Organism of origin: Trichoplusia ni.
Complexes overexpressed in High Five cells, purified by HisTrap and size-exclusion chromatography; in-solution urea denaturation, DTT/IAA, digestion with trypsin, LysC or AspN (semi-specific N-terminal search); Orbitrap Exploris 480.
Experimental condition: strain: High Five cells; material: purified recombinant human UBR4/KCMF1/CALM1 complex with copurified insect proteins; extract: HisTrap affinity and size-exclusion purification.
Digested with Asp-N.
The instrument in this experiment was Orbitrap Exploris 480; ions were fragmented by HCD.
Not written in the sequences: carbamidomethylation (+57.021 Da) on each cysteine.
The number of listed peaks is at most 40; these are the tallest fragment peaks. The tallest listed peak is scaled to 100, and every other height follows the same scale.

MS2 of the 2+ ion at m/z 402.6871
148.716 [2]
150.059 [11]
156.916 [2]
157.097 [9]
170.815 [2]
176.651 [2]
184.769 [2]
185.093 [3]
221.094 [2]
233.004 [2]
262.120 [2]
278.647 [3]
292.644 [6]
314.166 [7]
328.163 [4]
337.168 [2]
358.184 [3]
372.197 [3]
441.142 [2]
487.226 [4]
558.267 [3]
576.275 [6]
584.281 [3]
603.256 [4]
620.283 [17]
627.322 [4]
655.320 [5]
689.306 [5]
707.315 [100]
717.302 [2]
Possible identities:
#1 DRPQSAM (confidence 0.70)
Assigned peaks:
148.716 [2] n/a
150.059 [11] y1
156.916 [2] n/a
157.097 [9] n/a
170.815 [2] n/a
176.651 [2] n/a
184.769 [2] n/a
185.093 [3] n/a
221.094 [2] y2
233.004 [2] n/a
262.120 [2] n/a
278.647 [3] n/a
292.644 [6] b5++
314.166 [7] n/a
328.163 [4] b6++
337.168 [2] n/a
358.184 [3] n/a
372.197 [3] n/a
441.142 [2] n/a
487.226 [4] n/a
558.267 [3] n/a
576.275 [6] n/a
584.281 [3] b5
603.256 [4] n/a
620.283 [17] n/a
627.322 [4] a6
655.320 [5] b6
689.306 [5] n/a
707.315 [100] n/a
717.302 [2] n/a